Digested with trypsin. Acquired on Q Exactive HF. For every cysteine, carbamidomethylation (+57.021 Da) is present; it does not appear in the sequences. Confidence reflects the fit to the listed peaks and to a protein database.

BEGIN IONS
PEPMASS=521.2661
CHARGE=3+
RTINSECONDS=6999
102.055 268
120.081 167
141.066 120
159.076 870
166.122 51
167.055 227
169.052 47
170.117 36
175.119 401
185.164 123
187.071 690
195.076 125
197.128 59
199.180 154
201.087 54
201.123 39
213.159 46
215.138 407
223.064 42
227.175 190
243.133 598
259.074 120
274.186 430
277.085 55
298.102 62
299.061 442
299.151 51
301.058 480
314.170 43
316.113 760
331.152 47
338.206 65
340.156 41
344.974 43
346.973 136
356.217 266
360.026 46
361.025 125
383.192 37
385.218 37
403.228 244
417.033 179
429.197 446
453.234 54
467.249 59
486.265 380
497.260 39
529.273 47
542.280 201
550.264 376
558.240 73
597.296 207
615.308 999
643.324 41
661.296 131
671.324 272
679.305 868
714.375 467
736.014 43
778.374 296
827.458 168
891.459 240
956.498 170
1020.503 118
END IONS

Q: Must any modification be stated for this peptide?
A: Yes (oxidation on M10).

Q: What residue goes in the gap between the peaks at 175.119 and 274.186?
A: Here the gap is 99.067, a match for valine (V) with its residue mass of 99.068.

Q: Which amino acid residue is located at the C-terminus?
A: Arginine (R).

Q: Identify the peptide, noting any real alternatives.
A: DAELLELVEM(+15.99)EVR (99%)

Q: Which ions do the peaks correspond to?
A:
mz,ion
102.06,imm E
159.08,a2
175.12,y1
185.16,LV-CO internal
187.07,b2
199.18,LL-CO internal
201.09,AE internal
213.16,LV internal
215.14,EL-CO internal
227.18,LL internal
243.13,EL internal
259.07,EM(+15.99)-H2O internal
274.19,y2
277.09,EM(+15.99) internal
298.10,b3-H2O
314.17,AEL internal
316.11,b3
331.15,y5-H2O++
338.21,ELL-H2O internal
340.16,y5++
356.22,ELL internal
385.22,y3-H2O
403.23,y3
429.20,b4
486.27,y4-CH4SO
542.28,b5
550.26,y4
615.31,y5-CH4SO
643.32,a6
661.30,y5-H2O
671.32,b6
679.31,y5
714.38,y6-CH4SO
778.37,y6
827.46,y7-CH4SO
891.46,y7
956.50,y8-CH4SO
1020.50,y8